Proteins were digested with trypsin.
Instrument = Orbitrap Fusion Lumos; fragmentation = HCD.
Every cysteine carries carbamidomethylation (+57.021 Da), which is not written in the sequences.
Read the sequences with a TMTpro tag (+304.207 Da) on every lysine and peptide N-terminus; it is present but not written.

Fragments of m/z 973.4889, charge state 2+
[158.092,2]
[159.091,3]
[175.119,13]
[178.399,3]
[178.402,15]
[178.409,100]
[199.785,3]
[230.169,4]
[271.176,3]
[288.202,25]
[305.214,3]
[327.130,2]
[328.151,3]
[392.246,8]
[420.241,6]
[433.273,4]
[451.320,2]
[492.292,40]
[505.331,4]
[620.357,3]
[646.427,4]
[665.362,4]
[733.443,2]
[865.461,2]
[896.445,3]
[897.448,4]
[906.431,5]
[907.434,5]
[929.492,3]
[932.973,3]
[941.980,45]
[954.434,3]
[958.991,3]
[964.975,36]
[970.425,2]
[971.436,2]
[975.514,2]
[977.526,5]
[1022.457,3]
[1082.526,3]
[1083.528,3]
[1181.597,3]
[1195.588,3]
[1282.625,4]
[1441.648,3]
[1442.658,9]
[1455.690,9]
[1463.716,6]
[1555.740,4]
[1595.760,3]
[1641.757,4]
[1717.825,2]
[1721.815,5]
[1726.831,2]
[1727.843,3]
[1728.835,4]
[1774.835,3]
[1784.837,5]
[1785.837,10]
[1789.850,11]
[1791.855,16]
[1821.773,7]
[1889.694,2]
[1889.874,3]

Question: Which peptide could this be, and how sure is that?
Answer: SLCSGSWVSADGFLR
Confidence: high

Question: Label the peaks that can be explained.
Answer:
y1-NH3	158.092
immonium W	159.091
y1	175.119
y2-NH3	271.176
y2	288.202
intact tag	305.214
b1	392.246
y4	492.292
b2	505.331
b3	665.362
b6	896.445
b6 isotope	897.448
p-NH3++	964.975
b7	1082.526
b7 isotope	1083.528
b8	1181.597
y13	1441.648

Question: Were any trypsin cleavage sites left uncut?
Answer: No site was missed.

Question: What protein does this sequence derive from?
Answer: Pre-mRNA-processing factor 40 homolog A (PRPF40A, O75400), residues 37 to 51.

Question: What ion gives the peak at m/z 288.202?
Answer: The annotation at m/z 288.202 is y2, which stands for the last 2 residues (LR), charge 1+.